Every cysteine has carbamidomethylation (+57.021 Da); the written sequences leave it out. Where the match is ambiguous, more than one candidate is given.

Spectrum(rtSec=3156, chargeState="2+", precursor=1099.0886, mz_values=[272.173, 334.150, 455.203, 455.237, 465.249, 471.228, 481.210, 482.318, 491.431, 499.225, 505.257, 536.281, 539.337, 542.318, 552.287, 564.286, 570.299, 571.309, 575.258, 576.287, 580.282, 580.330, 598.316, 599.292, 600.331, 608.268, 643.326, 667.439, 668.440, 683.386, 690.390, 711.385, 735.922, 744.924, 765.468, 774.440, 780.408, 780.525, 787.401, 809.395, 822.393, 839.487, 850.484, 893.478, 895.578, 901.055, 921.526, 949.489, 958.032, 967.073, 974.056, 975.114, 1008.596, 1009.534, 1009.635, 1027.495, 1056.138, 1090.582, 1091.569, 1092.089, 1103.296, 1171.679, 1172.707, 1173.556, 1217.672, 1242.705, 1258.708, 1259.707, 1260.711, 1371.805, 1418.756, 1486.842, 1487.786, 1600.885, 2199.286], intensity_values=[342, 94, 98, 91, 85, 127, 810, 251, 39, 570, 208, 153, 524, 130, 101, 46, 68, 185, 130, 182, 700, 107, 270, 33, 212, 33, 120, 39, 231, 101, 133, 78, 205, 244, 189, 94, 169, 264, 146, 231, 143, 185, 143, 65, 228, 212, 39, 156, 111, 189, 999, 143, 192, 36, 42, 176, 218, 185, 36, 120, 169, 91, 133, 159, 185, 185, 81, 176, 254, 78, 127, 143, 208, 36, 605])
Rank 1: SYFTVLDLSYNNLKGPIPR [highly likely]
Modified residues: none
Chemical formula: C102H157N25O29
Share of listed intensity explained: 40%
Cleavages seen: 12 of 18
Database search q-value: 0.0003
Measured neutral mass: 2196.163 Da
Fragment matches: y2 (272.17), a4 (471.23), b4-H2O (481.21), y4 (482.32), b4 (499.23), y5 (539.34), b5-H2O (580.28), y6 (667.44), a6 (683.39), b6 (711.39), y7 (780.53), y17^2+ (974.06), y9 (1008.60), precursor-NH3^2+ (1090.58), y10 (1171.68), y11 (1258.71), y12 (1371.81), y13 (1486.84)

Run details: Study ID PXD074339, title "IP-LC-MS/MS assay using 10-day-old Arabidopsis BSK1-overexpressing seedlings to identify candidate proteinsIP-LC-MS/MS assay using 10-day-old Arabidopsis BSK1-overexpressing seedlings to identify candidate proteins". The biological source of the sample is Arabidopsis thaliana. Recorded for this sample: material: seedlings; time: 10 days; extract: anti-GFP immunoprecipitation. The digesting enzyme was trypsin. Mass spectrometer timsTOF Pro, fragmentation CID.